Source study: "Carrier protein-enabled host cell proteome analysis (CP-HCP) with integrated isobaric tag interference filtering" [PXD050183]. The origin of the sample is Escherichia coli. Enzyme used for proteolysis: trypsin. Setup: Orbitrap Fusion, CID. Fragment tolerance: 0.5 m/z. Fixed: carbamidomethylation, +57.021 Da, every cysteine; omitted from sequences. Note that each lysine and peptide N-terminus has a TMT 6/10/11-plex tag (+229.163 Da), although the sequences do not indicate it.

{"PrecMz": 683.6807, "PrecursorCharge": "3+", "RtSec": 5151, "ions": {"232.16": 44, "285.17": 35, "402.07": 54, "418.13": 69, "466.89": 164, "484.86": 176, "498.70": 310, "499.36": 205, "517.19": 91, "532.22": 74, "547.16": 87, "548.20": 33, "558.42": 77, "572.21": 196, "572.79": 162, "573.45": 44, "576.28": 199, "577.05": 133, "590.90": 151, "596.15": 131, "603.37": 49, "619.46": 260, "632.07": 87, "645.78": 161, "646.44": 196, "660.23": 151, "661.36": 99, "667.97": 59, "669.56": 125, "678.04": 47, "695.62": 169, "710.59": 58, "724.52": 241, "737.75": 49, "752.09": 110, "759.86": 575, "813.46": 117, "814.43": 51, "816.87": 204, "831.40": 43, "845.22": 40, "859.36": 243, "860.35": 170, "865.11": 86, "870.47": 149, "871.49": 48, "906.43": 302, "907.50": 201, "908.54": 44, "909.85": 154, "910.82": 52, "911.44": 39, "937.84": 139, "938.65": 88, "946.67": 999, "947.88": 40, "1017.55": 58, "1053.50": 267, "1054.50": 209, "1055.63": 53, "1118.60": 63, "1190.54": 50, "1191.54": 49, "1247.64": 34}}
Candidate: SMQPWHFFVIEGEGR
Confidence: 99%
Not ruled out: none close
Mass error: +3.0 ppm; Cleavages seen: 10 of 14; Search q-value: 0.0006; Source protein: Putative NAD(P)H nitroreductase YdjA (ydjA, P0ACY2); Protein positions: 41-55; Observed mass: 2048.020 Da; Order not fixed by the main ion series: S1-Q3, P4-W5, G12-E13
Assignments:
ion	m/z
y2	232.16
y4	418.13
b6(2+)	498.70
y5	547.16
b7(2+)	572.21
b3	576.28
y10(2+)	596.15
b8(2+)	645.78
y6	660.23
b9(2+)	695.62
b10(2+)	752.09
b11(2+)	816.87
a5	831.40
b5	859.36
b5 isotope	860.35
y8	906.43
y8 isotope	907.50
b13(2+)	909.85
b14(2+)	937.84
y9	1053.50
y9 isotope	1054.50
y10	1190.54